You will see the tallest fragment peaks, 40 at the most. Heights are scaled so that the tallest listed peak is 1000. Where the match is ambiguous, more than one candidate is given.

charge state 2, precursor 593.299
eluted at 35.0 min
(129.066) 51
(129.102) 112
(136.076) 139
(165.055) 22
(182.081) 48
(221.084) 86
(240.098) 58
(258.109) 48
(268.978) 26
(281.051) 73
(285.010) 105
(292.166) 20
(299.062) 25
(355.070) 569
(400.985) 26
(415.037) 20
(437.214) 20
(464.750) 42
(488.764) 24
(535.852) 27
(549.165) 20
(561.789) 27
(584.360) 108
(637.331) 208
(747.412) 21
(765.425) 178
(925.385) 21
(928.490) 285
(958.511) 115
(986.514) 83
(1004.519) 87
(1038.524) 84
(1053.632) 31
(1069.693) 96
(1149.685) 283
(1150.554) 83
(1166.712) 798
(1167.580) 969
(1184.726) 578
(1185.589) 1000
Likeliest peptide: EQYKGRELY, 0.99
Molecular formula: C53H80N14O17
Calculated mass: 1184.5826 Da
Matched intensity: 34%
Bonds covered: 4 of 8
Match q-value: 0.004
Protein match: Unconventional myosin-Id (MYO1D, O94832)
Taxon: Homo sapiens
Annotated peaks: 136.076 immonium Y, 182.081 y1, 240.098 b2-H2O, 258.109 b2, 437.214 b7-H2O++, 464.750 y7++, 637.331 y5, 747.412 y6-H2O, 765.425 y6, 928.490 y7, 986.514 b8-H2O, 1004.519 b8, 1185.589 p

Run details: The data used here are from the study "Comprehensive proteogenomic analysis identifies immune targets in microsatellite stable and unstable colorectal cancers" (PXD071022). This sample is of Homo sapiens origin. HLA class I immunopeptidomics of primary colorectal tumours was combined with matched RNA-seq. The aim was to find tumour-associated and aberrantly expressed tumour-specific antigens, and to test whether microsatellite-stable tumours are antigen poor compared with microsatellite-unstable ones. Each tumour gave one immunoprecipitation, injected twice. Recorded for this sample: material: primary tumor tissue (colon); clinical group: colorectal adenocarcinoma; extract: HLA class I peptides (W6/32 immunoprecipitation). Protease treatment was omitted before the peptides were measured. Mass spectrometer: Orbitrap Ascend.